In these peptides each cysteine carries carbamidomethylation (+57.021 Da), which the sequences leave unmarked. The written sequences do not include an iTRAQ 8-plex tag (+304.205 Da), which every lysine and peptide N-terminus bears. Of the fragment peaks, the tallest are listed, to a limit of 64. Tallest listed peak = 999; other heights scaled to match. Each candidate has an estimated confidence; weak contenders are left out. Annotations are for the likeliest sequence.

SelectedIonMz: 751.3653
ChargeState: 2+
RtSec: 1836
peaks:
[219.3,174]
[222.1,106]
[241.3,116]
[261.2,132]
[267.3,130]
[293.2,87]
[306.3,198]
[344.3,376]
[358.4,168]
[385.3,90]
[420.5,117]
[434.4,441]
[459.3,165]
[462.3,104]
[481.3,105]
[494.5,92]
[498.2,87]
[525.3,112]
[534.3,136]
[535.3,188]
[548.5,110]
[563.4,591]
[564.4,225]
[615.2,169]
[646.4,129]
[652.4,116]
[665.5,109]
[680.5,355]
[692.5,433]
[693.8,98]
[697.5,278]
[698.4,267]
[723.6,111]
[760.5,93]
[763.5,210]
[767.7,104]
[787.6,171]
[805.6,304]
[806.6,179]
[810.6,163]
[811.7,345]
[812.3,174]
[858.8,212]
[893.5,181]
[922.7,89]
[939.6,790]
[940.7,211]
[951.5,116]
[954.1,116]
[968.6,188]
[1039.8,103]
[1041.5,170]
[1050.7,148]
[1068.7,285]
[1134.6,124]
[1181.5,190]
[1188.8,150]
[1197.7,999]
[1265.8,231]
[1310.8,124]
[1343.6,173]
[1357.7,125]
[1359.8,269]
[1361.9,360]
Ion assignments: 434.4 is b1; 534.3 is y4; 563.4 is b2; 564.4 is b2 isotope; 680.5 is y5-NH3; 692.5 is b3; 697.5 is y5; 787.6 is b4-H2O; 805.6 is b4; 806.6 is b4 isotope; 810.6 is y6; 939.6 is y7; 940.7 is y7 isotope; 968.6 is b5; 1039.8 is b6; 1050.7 is y8-H2O; 1068.7 is y8; 1310.8 is b8-NH3
Ranked matches:
- EEELYACQR (prob. 99%)
Modified residues: only the fixed ones
Intensity explained: 39%
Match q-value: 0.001
Source protein: Transmembrane protein 59 (Tmem59, D3ZTP3)
Position in protein: 64-72

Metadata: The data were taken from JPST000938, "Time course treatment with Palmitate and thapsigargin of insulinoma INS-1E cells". The sample under study is from Rattus rattus. Rat INS-1E insulinoma cells were treated with palmitate or thapsigargin over a time course (0, 4, 16, 24 h) in biological duplicate, each set labelled with iTRAQ 8-plex. The study maps the beta-cell proteome response to lipotoxicity and ER stress. Enzyme: trypsin. Setup: LTQ Orbitrap Velos, CID. Fragment masses are of low resolution, good to about 0.5 m/z.